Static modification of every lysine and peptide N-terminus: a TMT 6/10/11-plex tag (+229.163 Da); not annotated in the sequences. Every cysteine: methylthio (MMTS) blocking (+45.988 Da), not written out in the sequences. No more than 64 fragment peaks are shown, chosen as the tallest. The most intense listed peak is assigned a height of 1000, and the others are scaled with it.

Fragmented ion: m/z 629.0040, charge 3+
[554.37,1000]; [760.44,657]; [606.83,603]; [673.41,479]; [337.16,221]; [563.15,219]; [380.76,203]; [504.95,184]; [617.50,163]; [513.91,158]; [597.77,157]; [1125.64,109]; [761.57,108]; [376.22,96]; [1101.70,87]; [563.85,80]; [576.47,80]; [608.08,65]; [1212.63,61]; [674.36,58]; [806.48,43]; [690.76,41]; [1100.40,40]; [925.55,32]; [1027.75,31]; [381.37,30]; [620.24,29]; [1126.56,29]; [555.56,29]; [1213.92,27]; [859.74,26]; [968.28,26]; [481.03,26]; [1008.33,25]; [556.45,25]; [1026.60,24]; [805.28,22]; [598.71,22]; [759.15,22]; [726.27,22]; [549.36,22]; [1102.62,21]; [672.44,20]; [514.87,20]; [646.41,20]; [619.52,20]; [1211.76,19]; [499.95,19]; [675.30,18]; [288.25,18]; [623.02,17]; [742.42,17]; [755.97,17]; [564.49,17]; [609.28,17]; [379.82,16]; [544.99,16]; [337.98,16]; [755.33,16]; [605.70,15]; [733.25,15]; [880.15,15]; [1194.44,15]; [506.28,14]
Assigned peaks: 554.37 = b8-H2O 2+, 760.44 = y5, 606.83 = b9 2+, 673.41 = y4, 337.16 = y4 2+, 563.15 = b8 2+, 380.76 = y5 2+, 504.95 = b7-H2O 2+, 513.91 = b7 2+, 597.77 = b9-H2O 2+, 1125.64 = b8, 761.57 = y5 iso1, 376.22 = y1, 576.47 = y3, 1212.63 = b9, 674.36 = y4 iso1, 690.76 = b11 2+, 925.55 = b6, 1126.56 = b8 iso1, 481.03 = y7 2+, 1026.60 = b7, 726.27 = b4
Ranked matches: {"LSCFAQTVSPAEK": 0.99}
Chemical formula: C77[13C]8H139N17[15N]2O24S2
Theoretical neutral mass: 1883.9891 Da
Precursor mass error: +0.6 ppm
Explained intensity: 79%
Bonds covered: 8 of 12
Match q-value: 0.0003
Protein match: Fascin (FSCN1, Q16658)
Location: 119-131
Residues whose order the peaks leave open: L1-F4, A5-Q6

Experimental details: The sample under study is from Homo sapiens. The sample: material: decellularised tumour scaffold; clinical group: myxoid liposarcoma. The protease used was trypsin. Instrument used: Orbitrap Fusion. Fragmentation used: CID. Fragment tolerance: 0.5 m/z.